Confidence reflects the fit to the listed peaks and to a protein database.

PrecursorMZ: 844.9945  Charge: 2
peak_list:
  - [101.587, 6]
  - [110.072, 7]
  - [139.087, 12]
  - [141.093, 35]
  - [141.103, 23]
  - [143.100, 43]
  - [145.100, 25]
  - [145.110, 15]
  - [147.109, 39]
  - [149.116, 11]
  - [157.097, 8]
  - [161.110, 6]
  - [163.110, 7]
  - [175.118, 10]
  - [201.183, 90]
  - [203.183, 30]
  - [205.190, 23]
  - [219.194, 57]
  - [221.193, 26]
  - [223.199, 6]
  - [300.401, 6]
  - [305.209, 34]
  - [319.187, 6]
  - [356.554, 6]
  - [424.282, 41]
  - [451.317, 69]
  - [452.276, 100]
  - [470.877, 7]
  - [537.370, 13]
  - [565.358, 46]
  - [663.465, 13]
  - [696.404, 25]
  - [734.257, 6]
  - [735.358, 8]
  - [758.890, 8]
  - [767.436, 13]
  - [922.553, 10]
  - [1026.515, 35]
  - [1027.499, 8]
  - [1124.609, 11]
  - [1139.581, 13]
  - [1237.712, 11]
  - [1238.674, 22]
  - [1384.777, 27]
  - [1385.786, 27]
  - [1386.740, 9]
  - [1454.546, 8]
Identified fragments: 451.317: y1 +K(+304.21), 663.465: y3 +LV, 922.553: y6 +SGD, 1124.609: y8 +MA, 1237.712: y9 +I, 452.276: b1 +(+304.21)-F, 565.358: b2 +I, 696.404: b3 +M, 767.436: b4 +A, 1026.515: b7 +SGD, 1139.581: b8 +L, 1238.674: b9 +V, 424.282: a1, 537.370: a2, 305.209: whole tag
Likeliest peptide: (+304.21)-FIMASGDLVK(+304.21)
Assignment confidence: confident
Modified residues: an iTRAQ 8-plex tag on the N-terminus and an iTRAQ 8-plex tag on K10; Formula: C63[13C]14H129N17[15N]2O20S; Precursor error: -2.8 ppm; Matched intensity: 43%; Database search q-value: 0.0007; From protein: Transmembrane BAX inhibitor motif-containing protein 4 (PCOR1329_LOCUS65383, A0ABN9WA29); Order not shown by the fragments: S5-D7

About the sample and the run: Species of origin: Prorocentrum donghaiense. Sample details: material: cells; medium: K medium in filtered seawater (30 psu); itraq mix: 19, 22, 25 and 28 °C, two biological replicates each. The digesting enzyme was trypsin. Instrument used: Q Exactive. Fragmentation used: HCD.